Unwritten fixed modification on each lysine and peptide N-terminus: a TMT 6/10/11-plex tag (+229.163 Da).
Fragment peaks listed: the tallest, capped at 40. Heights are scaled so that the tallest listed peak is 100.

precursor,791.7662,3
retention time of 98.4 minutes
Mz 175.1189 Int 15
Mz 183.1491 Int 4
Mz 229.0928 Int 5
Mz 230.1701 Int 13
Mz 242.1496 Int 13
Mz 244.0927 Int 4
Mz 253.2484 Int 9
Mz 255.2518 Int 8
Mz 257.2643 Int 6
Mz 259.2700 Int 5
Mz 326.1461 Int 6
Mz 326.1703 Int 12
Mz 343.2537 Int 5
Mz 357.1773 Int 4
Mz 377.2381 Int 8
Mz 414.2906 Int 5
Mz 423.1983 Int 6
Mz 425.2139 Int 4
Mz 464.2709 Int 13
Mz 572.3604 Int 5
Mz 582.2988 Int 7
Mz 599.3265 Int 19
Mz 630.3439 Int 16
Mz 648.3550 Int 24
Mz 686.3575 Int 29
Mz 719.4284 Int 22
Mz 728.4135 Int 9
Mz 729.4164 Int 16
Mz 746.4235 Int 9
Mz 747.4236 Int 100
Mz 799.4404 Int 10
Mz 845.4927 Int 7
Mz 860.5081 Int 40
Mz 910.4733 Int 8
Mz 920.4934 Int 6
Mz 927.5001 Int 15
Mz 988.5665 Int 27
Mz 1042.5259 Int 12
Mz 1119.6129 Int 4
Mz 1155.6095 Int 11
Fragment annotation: 175.1189 y1 +R, 599.3265 y5, 686.3575 y6 +S, 799.4404 y7 +L, 927.5001 y8 +Q, 1042.5259 y9 +D, 1155.6095 y10 +L, 377.2381 b1 +F, 464.2709 b2 +S, 648.3550 b4 +PS, 747.4236 b5 +V, 860.5081 b6 +I, 988.5665 b7 +Q, 1119.6129 b8 +M, 582.2988 y5-NH3, 910.4733 y8-NH3, 630.3439 b4-H2O, 729.4164 b5-H2O, 719.4284 a5, 229.0928 internal NN, 242.1496 internal IQ, 244.0927 internal DQ, 326.1461 internal PNN, 357.1773 internal LDQ, 425.2139 internal PNNV, 230.1701 tag ion
Likeliest peptide: FSPSVIQMVLDQLSPNNVR
Probability correct: 0.99
Modified residues: only the fixed ones; Chemical formula: C102[13C]4H174N27[15N]O31S; Bond coverage: 14 of 18; From protein: Insulin-degrading enzyme-like 1 (KIW84_032490, A0A9D4XV03); Location: 415-433; Stretches of unproven order: P3-S4, P15-V18

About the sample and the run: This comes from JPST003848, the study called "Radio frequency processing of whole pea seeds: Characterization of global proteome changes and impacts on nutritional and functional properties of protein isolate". Derived from Lathyrus oleraceus subsp. oleraceus. Proteins were digested with trypsin. Instrument used: Q Exactive.